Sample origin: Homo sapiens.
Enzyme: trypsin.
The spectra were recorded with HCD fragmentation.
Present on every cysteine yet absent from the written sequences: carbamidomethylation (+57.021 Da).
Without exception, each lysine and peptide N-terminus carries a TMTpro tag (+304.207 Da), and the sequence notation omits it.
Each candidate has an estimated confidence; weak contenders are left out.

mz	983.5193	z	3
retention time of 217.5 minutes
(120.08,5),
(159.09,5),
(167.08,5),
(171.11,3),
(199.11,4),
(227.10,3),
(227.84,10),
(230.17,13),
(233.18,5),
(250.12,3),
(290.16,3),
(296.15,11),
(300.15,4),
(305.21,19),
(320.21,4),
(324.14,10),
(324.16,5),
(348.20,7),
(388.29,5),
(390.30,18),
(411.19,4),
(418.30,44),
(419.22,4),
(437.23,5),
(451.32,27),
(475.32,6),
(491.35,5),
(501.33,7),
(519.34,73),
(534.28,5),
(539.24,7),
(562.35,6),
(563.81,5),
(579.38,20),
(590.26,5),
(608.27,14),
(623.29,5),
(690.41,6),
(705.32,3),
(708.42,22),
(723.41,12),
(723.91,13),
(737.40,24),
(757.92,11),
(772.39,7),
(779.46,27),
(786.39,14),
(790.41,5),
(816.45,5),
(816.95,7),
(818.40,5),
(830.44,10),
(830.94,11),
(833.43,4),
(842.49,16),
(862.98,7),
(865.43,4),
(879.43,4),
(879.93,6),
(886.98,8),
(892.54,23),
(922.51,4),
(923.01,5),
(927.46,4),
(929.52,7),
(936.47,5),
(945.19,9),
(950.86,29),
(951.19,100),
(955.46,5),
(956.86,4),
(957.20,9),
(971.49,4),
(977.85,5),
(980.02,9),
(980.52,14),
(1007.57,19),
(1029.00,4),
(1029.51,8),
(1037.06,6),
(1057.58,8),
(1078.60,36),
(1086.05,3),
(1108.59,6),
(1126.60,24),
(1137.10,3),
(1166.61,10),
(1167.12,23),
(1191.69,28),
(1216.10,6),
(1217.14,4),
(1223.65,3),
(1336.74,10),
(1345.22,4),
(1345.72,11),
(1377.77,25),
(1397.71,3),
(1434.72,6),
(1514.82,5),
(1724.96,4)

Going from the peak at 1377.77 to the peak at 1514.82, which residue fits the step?
The gap equals 137.05 and corresponds to histidine (H), which has a residue mass of 137.06.

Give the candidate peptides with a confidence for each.
LTPPESQS[+79.9663]PLHWLADLAEQK
Match confidence: 99%

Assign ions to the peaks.
159.09: W immonium, 171.11: internal TP-CO, 199.11: internal TP, 227.10: internal PE, 296.15: internal HW-CO, 300.15: internal LAD, 305.21: cleaved tag, 324.14: internal HW, 324.16: internal PPE, 348.20: internal PLH, 390.30: a1, 411.19: internal PPES, 418.30: b1, 437.23: internal LHW, 451.32: y1, 491.35: a2, 501.33: b2-H2O, 519.34: b2, 534.28: internal PLHW, 539.24: internal PPESQ, 562.35: y2-NH3, 579.38: y2, 690.41: y3-H2O, 708.42: y3, 737.40: b11-H3PO4²⁺, 757.92: y10²⁺, 779.46: y4, 786.39: b11²⁺, 830.44: b12-H3PO4²⁺, 830.94: b12-H3PO4²⁺ iso1, 842.49: b5, 862.98: y12²⁺, 879.43: b12²⁺, 879.93: b12²⁺ iso1, 886.98: b13-H3PO4²⁺, 892.54: y5, 922.51: b14-H3PO4²⁺, 923.01: b14-H3PO4²⁺ iso1, 927.46: b13-NH3²⁺, 929.52: b6, 950.86: p-H3PO4³⁺, 971.49: b14²⁺, 977.85: p-NH3³⁺, 980.02: b15-H3PO4²⁺, 980.52: b15-H3PO4²⁺ iso1, 1007.57: y6, 1029.00: b15²⁺, 1029.51: b15²⁺ iso1, 1057.58: b7, 1078.60: y7, 1126.60: b8-H3PO4, 1166.61: y18-H3PO4²⁺, 1167.12: y18-H3PO4²⁺ iso1, 1191.69: y8, 1217.14: y19-H3PO4²⁺, 1223.65: b9-H3PO4, 1336.74: b10-H3PO4, 1377.77: y9, 1434.72: b10, 1514.82: y10, 1724.96: y12

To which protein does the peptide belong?
Probable JmjC domain-containing histone demethylation protein 2C (JMJD1C, Q15652), residues 2000 to 2019.